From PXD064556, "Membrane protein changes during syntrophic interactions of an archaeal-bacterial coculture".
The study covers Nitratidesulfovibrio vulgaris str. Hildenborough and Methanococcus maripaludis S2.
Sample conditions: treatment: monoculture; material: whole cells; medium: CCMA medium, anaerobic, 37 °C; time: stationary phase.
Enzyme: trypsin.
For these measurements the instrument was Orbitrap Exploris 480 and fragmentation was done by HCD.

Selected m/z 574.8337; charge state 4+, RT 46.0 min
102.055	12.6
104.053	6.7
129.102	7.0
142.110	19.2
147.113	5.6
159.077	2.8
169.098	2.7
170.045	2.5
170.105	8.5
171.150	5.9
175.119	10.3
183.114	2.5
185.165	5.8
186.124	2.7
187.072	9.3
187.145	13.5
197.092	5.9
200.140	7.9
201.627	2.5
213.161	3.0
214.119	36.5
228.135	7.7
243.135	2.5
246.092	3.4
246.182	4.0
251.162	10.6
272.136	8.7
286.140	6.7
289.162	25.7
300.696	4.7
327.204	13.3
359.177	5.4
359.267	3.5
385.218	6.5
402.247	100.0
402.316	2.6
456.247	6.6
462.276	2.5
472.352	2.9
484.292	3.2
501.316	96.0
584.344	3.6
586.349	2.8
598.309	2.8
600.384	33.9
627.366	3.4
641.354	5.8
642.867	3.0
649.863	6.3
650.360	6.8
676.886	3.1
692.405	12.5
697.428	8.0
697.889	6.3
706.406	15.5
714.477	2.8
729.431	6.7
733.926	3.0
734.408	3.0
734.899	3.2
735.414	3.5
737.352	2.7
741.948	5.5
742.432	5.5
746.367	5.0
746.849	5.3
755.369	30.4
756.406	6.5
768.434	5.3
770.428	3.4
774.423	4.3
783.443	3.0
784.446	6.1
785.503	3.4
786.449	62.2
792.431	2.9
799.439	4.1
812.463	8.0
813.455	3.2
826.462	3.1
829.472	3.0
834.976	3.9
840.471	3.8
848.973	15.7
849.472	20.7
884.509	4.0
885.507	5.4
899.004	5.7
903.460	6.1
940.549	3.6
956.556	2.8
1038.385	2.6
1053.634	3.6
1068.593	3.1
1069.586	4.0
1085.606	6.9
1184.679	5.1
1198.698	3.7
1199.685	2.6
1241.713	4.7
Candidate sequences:
* VNIEKLDKLMNLVGEVVINR	0.99
Modified residues: none
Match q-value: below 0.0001
Species: Methanococcus maripaludis
Neutral mass: 2295.306 Da
Order taken from the database: V1-N2, D7-K8
Fragment assignments: immonium E (102.055), immonium M (104.053), internal-GE-CO (159.077), y1 (175.119), internal-LV-CO (185.165), a2 (186.124), internal-GE (187.072), b2-NH3 (197.092), internal-NI-CO (200.140), y3++ (201.627), internal-LV (213.161), b2 (214.119), internal-NI (228.135), internal-IE (243.135), internal-MN (246.092), y4++ (251.162), y2-NH3 (272.136), internal-VGE (286.140), y2 (289.162), y5++ (300.696), b3 (327.204), internal-LMN (359.177), y3-NH3 (385.218), y3 (402.247), b4 (456.247), y4-NH3 (484.292), y4 (501.316), b5 (584.344), y5 (600.384), b11-NH3++ (641.354), b11++ (649.863), b11++ M+1 (650.360), b6 (697.428), b12-NH3++ (697.889), b12++ (706.406), y6 (729.431), y13-H2O++ (733.926), y7-H2O (768.434), b14++ (784.446), y7 (786.449), b15++ (848.973), b15++ M+1 (849.472), b8 (940.549), b9 (1053.634), b10 (1184.679)